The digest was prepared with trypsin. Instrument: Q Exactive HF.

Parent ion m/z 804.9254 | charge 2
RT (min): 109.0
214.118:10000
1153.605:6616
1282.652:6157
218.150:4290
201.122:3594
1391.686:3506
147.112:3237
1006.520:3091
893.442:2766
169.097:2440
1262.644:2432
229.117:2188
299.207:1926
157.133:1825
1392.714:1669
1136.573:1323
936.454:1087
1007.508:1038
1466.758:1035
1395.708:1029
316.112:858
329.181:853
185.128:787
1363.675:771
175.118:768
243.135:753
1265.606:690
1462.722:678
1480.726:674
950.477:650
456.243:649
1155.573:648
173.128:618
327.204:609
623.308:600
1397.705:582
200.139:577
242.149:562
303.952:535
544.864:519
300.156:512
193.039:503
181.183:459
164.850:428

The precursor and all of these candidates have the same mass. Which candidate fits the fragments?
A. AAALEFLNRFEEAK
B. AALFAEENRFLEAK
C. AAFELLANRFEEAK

Result: A, AAALEFLNRFEEAK.

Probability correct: 0.99
Fragment annotation: y1 (147.112); int. AL-CO (157.133); int. AL (185.128); y2-H2O (200.139); y2-NH3 (201.122); b3 (214.118); y2 (218.150); int. LE (243.135); a4 (299.207); b4 (327.204); y3-H2O (329.181); b5 (456.243); y5 (623.308); y7 (893.442); y8 (1006.520); y9-NH3 (1136.573); y9 (1153.605); b11 (1262.644); y10-NH3 (1265.606); y10 (1282.652); b12 (1391.686); y11 (1395.708); b13 (1462.722); y12 (1466.758)